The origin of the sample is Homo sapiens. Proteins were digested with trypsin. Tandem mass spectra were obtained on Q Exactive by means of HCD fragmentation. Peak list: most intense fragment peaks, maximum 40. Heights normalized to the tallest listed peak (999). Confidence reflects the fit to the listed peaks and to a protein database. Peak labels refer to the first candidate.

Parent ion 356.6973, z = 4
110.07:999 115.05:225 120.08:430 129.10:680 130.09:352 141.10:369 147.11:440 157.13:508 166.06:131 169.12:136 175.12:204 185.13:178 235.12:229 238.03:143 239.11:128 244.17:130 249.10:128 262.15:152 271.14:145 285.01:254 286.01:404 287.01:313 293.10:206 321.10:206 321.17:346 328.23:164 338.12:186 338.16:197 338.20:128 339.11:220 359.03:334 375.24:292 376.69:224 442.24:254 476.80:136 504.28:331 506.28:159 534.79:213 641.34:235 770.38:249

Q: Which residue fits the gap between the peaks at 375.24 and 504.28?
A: The match is glutamate (E): gap 129.04, residue mass 129.04.

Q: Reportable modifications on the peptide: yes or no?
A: Yes, it bears a diglycine remnant of ubiquitin on K4.

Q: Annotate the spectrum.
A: 110.07: Imm-H, 157.13: a2, 175.12: y1, 185.13: b2, 262.15: y2, 321.17: y5^2, 375.24: y3, 376.69: y6-H2O^2, 442.24: y7^2, 504.28: y4, 641.34: y5, 770.38: y6

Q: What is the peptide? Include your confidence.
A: LANK(gg)IEHELSR - firm

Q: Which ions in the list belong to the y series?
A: y1, y2, y3, y4, y5, y6 and y7.